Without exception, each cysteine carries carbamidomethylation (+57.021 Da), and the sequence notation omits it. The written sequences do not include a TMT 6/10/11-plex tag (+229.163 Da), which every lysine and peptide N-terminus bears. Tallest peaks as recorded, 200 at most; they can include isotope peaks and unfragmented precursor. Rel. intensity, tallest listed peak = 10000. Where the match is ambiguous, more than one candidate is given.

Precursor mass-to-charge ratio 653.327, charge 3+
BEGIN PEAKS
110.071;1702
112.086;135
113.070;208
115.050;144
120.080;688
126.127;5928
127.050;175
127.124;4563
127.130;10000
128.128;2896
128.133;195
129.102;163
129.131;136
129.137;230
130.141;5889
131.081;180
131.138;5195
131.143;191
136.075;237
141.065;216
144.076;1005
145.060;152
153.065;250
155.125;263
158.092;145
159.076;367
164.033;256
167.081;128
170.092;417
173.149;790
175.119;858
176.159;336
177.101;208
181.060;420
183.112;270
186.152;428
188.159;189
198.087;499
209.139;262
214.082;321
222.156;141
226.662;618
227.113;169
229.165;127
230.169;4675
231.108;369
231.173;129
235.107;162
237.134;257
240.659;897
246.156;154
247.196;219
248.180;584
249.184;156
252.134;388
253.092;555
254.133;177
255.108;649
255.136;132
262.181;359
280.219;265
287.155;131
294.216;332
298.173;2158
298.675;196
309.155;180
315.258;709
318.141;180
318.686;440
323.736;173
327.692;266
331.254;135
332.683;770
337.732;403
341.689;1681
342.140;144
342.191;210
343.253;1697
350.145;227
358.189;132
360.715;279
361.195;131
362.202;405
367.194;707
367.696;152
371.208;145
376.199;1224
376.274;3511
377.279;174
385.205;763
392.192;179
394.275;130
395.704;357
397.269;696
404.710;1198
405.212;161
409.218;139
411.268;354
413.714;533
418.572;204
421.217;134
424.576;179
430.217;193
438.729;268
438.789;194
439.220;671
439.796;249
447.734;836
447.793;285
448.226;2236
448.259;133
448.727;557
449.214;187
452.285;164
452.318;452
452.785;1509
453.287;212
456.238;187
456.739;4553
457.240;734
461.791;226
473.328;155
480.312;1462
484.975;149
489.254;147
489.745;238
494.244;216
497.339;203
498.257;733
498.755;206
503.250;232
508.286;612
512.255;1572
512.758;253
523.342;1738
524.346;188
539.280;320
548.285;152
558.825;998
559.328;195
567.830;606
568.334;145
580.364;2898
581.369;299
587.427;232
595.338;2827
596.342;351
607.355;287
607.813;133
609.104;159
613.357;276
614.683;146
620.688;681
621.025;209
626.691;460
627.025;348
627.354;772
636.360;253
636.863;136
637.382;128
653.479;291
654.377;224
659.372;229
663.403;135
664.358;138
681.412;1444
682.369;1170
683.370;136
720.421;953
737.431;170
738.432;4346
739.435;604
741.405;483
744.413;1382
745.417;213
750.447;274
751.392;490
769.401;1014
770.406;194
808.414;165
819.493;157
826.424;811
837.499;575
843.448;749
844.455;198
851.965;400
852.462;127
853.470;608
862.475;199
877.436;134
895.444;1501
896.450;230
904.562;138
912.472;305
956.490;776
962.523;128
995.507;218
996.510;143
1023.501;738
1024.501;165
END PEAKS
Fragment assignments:
376.274,y1
523.342,y2
580.364,y3
681.412,y4
738.432,y5
837.499,y6
343.253,b1
480.312,b2
240.659,b2++
595.338,b3
298.173,b3++
682.369,b4
341.689,b4++
769.401,b5
385.205,b5++
826.424,b6
413.714,b6++
663.403,y4-H2O
720.421,y5-H2O
360.715,y5-H2O++
819.493,y6-H2O
664.358,b4-H2O
332.683,b4-H2O++
751.392,b5-H2O
376.199,b5-H2O++
808.414,b6-H2O
404.710,b6-H2O++
895.444,b7-H3PO4
448.226,b7-H3PO4++
1023.501,b8-H3PO4
512.255,b8-H3PO4++
315.258,a1
452.318,a2
654.377,a4
741.405,a5
127.050,internal SG-H2O
131.081,internal GT-CO
141.065,internal GT-H2O
145.060,internal SG
159.076,internal GT
253.092,internal HD
110.071,immonium H
120.080,immonium F
230.169,cleaved tag
126.127,tag reporter
127.124,tag reporter
127.130,tag reporter
128.128,tag reporter
128.133,tag reporter
129.131,tag reporter
129.137,tag reporter
130.141,tag reporter
131.138,tag reporter
131.143,tag reporter
231.173,cleaved tag 13C
298.675,b3++ 13C
342.191,b4++ 13C
377.279,y1 13C
405.212,b6-H2O++ 13C
448.727,b7-H3PO4++ 13C
512.758,b8-H3PO4++ 13C
524.346,y2 13C
581.369,y3 13C
596.342,b3 13C
683.370,b4 13C
739.435,y5 13C
770.406,b5 13C
896.450,b7-H3PO4 13C
1024.501,b8-H3PO4 13C
Candidate: LHDSSGS(ph)QVGTGFK [90%]
Mods: phosphorylation on S7; Chemical formula: C76[13C]8H135N20[15N]2O29P; Monoisotopic mass: 1956.9712 Da; Intensity explained: 66%; Cleavages seen: 12 of 13; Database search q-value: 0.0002; Protein's organism: Homo sapiens

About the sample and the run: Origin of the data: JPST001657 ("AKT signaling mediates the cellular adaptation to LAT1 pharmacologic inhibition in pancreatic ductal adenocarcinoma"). Sample species: Homo sapiens. The proteins were cleaved with trypsin. Mass spectrometer: Q Exactive.